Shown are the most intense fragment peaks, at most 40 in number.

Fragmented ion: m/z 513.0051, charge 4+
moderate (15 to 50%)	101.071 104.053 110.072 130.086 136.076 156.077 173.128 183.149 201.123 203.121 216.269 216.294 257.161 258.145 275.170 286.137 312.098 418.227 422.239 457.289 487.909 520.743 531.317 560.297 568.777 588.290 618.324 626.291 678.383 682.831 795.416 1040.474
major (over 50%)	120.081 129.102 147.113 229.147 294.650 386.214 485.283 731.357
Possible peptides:
- TRQVCPLDNREWEFQK | 99%
Mods: none
Chemical formula: C89H137N27O27S
Calculated mass: 2047.9898 Da
Precursor mass error: +0.7 ppm
Share of listed intensity explained: 64%
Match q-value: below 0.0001
Source protein: E3 ubiquitin-protein ligase RBX1 (Rbx1, P62878)
Precursor neutral mass: 2047.991 Da
Residues the ladder does not order: T1-Q3, N9-E13
Assigned peaks:
- 101.07: immonium Q
- 120.08: immonium F
- 129.10: y1-H2O
- 130.09: y1-NH3
- 147.11: y1
- 257.16: y2-H2O
- 258.15: y2-NH3
- 275.17: y2
- 286.14: b5-NH3++
- 294.65: b5++
- 386.21: b3
- 422.24: y3
- 457.29: a4
- 485.28: b4
- 487.91: y11+++
- 560.30: a5
- 568.78: y8++
- 588.29: b5
- 626.29: y9++
- 682.83: y10++
- 731.36: y11++

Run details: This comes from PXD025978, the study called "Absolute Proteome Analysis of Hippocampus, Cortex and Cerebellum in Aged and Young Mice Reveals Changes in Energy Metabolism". Sampled organism(s): Mus musculus. The sample: strain: C57BL/10J; extract: SDS lysate, MED FASP LysC and trypsin digest. Protein cleavage by trypsin. Instrument: Q Exactive HF (fragmentation by HCD).